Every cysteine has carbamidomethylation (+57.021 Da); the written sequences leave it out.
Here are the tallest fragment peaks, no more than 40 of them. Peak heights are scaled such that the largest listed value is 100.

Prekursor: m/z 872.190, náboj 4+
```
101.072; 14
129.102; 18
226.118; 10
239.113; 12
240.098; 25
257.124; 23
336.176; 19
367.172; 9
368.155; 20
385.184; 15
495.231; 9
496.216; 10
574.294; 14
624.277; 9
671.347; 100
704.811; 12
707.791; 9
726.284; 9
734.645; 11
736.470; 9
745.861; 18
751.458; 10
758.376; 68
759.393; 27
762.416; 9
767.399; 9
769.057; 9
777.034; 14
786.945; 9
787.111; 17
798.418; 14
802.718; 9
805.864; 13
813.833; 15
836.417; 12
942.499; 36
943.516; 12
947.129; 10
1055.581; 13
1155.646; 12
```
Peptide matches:
#1 NKQQQQQQQQQQQQQQHSAVLALSPSQSPR via the M+1 peak | 0.45
#2 none of these | 0.55
Measured neutral mass: 3484.731 Da (M+1 peak)
Peak assignments: immonium Q at 101.072 | b2-NH3 at 226.118 | y6++ at 336.176 | QQQ internal at 385.184 | y5 at 574.294 | y6 at 671.347 | y7 at 758.376 | y9 at 942.499 | y10 at 1055.581

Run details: Sample species: Homo sapiens. For digestion, trypsin was used. Spectra were acquired by HCD fragmentation.